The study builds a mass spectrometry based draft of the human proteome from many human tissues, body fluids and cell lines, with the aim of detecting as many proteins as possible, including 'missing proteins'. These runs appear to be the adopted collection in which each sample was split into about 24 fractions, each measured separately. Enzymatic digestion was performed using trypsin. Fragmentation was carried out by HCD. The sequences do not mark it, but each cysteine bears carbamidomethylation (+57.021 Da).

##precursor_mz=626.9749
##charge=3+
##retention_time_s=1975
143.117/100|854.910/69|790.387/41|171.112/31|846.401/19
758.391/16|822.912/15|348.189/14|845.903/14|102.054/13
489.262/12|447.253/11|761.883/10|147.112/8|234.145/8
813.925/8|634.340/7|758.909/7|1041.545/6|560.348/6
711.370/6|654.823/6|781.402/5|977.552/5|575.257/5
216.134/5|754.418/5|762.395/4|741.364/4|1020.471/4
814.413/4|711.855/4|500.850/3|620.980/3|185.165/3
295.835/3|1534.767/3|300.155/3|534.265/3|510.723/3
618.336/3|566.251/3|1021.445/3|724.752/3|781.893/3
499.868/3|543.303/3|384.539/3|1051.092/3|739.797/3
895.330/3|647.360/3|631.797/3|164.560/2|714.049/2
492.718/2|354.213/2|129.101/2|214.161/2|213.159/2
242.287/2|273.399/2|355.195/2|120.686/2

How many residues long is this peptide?
It contains 17 residues.

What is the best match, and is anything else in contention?
GLEGTIRSDM[+15.9949]DQIVNSK, 99%

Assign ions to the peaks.
102.054 = Imm-E | 129.101 = y(1)-H2O | 143.117 = a(2) | 147.112 = y(1) | 171.112 = b(2) | 185.165 = IV-CO internal | 213.159 = IV internal | 216.134 = y(2)-H2O | 234.145 = y(2) | 300.155 = b(3) | 348.189 = y(3) | 447.253 = y(4) | 560.348 = y(5) | 620.980 = parent-H2O+++ | 654.823 = y(11)++ | 711.370 = y(12)++ | 758.391 = y(14)-CH4SO++ | 761.883 = y(13)++ | 781.893 = y(14)-NH3++ | 790.387 = y(14)++ | 822.912 = y(15)-CH4SO++ | 845.903 = y(15)-H2O++ | 846.401 = y(15)-NH3++ | 854.910 = y(15)++

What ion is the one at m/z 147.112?
m/z 147.112, ion y(1), the last residue (K), charge 1+.

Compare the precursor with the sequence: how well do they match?
The error is -6.6 ppm relative to the theoretical m/z of 626.9790.

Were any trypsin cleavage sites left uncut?
1: after R7.